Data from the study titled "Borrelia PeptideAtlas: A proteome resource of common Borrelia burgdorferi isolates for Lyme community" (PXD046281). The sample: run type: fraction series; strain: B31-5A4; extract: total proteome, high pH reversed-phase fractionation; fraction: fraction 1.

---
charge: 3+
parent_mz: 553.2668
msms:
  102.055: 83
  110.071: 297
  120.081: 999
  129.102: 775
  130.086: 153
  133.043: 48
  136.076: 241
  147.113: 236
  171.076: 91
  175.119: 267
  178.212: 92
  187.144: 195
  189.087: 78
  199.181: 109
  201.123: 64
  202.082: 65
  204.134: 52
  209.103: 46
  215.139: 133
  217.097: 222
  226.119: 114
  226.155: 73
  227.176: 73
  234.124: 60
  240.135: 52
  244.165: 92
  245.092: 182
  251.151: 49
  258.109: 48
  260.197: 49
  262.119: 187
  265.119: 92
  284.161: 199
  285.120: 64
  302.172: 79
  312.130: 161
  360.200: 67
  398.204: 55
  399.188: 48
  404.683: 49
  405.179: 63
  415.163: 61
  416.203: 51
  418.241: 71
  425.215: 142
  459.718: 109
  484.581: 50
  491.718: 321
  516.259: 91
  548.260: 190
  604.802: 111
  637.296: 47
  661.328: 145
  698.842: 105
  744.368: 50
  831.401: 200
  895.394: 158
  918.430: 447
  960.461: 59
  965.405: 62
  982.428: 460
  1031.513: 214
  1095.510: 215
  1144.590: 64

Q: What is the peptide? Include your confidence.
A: FNSTLLSSM(ox)NEKDR - firm, 99%

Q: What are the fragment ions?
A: y_1 +R = 175.119; y_3 +KD = 418.241; y_5 +NE = 661.328; y_6^2 +M(ox) = 404.683; y_7 +S = 895.394; y_8 +S = 982.428; y_8^2 = 491.718; y_9 +L = 1095.510; y_9^2 = 548.260; y_10^2 +L = 604.802; y_12^2 +ST = 698.842; b_2 +FN = 262.119; y_6-CH4SO = 744.368; y_7-CH4SO = 831.401; y_8-CH4SO = 918.430; y_8-NH3 = 965.405; y_8-CH4SO^2 = 459.718; y_9-CH4SO = 1031.513; y_9-CH4SO^2 = 516.259; y_10-CH4SO = 1144.590; b_2-NH3 = 245.092; a_2 = 234.124; int(STL-H2O) = 284.161; int(STL) = 302.172; imm. E = 102.055; imm. F = 120.081

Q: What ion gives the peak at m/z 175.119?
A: The identity of the m/z 175.119 peak is y_1: the last residue (R), charge 1+.

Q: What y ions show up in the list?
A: y1, y3, y5, y6, y7, y8, y9, y10 and y12.